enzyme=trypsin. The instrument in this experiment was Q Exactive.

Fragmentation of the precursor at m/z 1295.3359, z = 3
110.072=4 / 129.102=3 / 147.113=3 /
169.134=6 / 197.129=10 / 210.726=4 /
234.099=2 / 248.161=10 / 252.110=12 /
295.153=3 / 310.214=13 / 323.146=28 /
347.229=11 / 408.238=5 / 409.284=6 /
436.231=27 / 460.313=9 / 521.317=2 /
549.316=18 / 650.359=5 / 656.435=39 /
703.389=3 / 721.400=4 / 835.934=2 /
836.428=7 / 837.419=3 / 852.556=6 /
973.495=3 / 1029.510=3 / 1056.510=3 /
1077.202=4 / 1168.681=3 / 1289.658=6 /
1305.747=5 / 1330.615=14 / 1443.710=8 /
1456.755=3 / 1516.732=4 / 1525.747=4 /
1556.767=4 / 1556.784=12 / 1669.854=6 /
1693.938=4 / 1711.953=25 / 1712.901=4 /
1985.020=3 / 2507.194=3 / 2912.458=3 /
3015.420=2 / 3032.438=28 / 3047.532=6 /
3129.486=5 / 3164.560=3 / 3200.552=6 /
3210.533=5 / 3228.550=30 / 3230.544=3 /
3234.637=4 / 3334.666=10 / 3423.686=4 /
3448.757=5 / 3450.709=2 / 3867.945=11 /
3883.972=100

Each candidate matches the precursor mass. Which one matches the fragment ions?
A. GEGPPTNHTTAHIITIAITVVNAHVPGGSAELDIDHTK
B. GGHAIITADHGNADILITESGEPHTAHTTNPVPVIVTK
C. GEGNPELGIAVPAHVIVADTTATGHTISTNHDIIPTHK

GGHAIITADHGNADILITESGEPHTAHTTNPVPVIVTK, choice B.

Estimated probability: 0.99
Assigned peaks: 110.072 is imm. H, 129.102 is y1-H2O, 147.113 is y1, 169.134 is int PV-CO, 197.129 is int PV, 234.099 is b3-H2O, 248.161 is y2, 252.110 is b3, 295.153 is a4, 310.214 is int PVI, 323.146 is b4, 347.229 is y3, 408.238 is a5, 409.284 is int VPVI, 436.231 is b5, 460.313 is y4, 521.317 is a6, 549.316 is b6, 650.359 is b7, 656.435 is y6, 703.389 is b8-H2O, 721.400 is b8, 836.428 is b9, 852.556 is y8, 973.495 is b10, 1289.658 is precursor-NH3³⁺, 1305.747 is y12, 1330.615 is b14, 1443.710 is b15, 1516.732 is b30²⁺, 1556.784 is b16, 1669.854 is b17, 1693.938 is y16-H2O, 1711.953 is y16, 3015.420 is b30-NH3, 3032.438 is b30, 3129.486 is b31, 3210.533 is b32-H2O, 3228.550 is b32, 3234.637 is y31, 3448.757 is y33